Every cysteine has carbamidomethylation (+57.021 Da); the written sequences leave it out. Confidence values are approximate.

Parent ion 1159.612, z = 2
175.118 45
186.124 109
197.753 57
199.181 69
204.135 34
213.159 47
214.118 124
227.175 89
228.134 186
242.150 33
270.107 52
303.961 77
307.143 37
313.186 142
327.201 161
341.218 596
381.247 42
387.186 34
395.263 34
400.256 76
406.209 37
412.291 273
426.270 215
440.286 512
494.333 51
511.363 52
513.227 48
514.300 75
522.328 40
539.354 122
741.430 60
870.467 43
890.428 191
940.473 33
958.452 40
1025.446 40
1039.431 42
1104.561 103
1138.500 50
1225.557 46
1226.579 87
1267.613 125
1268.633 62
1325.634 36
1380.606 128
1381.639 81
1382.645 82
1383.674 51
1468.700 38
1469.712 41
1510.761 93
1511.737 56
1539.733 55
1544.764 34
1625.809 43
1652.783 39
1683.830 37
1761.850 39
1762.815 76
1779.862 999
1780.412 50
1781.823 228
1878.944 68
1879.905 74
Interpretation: IINVVPGDSGVYSFEVQNPVGK
Confidence: strong
Modified residues: none
Molecular formula: C105H164N26O33
Monoisotopic mass: 2317.1954 Da
Intensity explained: 71%
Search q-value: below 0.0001
Interpreted peaks:
175.118 45 ?
186.124 109 y2-18
197.753 57 ?
199.181 69 a2
204.135 34 y2
213.159 47 ?
214.118 124 int. NV
227.175 89 b2
228.134 186 int. IN
242.150 33 ?
270.107 52 int. PGD
303.961 77 ?
307.143 37 ?
313.186 142 int. NVV
327.201 161 int. INV
341.218 596 b3
381.247 42 ?
387.186 34 ?
395.263 34 ?
400.256 76 y4
406.209 37 ?
412.291 273 a4
426.270 215 int. INVV
440.286 512 b4
494.333 51 ?
511.363 52 a5
513.227 48 int. PGDSGV
514.300 75 y5
522.328 40 b5-17
539.354 122 b5
741.430 60 y7
870.467 43 y8
890.428 191 y17^2
940.473 33 ?
958.452 40 ?
1025.446 40 ?
1039.431 42 ?
1104.561 103 y10
1138.500 50 ?
1225.557 46 ?
1226.579 87 ?
1267.613 125 y11
1268.633 62 ?
1325.634 36 ?
1380.606 128 ?
1381.639 81 ?
1382.645 82 ?
1383.674 51 ?
1468.700 38 ?
1469.712 41 ?
1510.761 93 y14
1511.737 56 ?
1539.733 55 ?
1544.764 34 ?
1625.809 43 y15
1652.783 39 ?
1683.830 37 ?
1761.850 39 y17-18
1762.815 76 y17-17
1779.862 999 y17
1780.412 50 ?
1781.823 228 ?
1878.944 68 y18
1879.905 74 ?

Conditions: The sample was obtained from Mus musculus. Digestion of the proteins employed trypsin. Acquisition: HCD on Q Exactive HF.